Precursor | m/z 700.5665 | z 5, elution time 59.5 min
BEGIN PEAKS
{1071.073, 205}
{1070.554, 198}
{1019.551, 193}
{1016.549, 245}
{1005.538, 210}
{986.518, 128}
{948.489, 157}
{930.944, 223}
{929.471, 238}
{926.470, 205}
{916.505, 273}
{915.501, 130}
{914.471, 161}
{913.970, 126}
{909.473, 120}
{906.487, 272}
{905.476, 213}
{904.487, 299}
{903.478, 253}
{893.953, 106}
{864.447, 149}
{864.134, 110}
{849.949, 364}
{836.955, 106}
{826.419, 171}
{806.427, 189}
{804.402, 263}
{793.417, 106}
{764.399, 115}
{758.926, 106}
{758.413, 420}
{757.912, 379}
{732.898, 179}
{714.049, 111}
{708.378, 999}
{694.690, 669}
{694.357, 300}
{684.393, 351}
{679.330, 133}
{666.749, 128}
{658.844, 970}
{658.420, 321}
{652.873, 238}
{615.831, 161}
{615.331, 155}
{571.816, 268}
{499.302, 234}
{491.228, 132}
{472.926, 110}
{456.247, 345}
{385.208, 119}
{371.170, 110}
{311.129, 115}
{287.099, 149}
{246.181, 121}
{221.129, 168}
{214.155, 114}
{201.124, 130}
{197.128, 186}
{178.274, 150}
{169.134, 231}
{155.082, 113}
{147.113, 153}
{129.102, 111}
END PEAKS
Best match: IGPVEVENALAEHPAVAESAVVSSPDKDRGEVVK - 0.90
Chemical formula: C151H248N42O53; Theoretical neutral mass: 3497.8002 Da; Precursor mass error: -1.2 ppm; Share of listed intensity explained: 40%; Protein match: Acyl-coenzyme A synthetase ACSM1, mitochondrial (Acsm1, Q91VA0); Organism: Mus musculus; Order taken from the database: I1-A9, A11-H13, P14-A15, V16-E18, P25-V32
Matched peaks: y1-H2O+ (129.10); y1+ (147.11); y2+ (246.18); internal ALAE (385.21); y10++ (571.82); y11++ (615.33); y11++ isotope (615.83); y12++ (658.84); y13++ (708.38); y21+++ (714.05); y14++ (757.91); y14++ isotope (758.41); b15++ (764.40); y15++ (793.42); y24+++ (826.42); y16++ (836.96); y25+++ (864.13); b9+ (909.47); b18++ (913.97); b18++ isotope (914.47); b19-H2O++ (948.49); y19++ (986.52); b10-NH3+ (1005.54); y21++ (1070.55)

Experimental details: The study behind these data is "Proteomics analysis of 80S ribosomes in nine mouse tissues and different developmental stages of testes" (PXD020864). Taxon: Mus musculus. Experimental condition: material: kidney; time: adult; extract: 80S ribosome (monosome) proteins. Digestion protease: trypsin. Fragmentation: HCD; instrument: Orbitrap Fusion Lumos.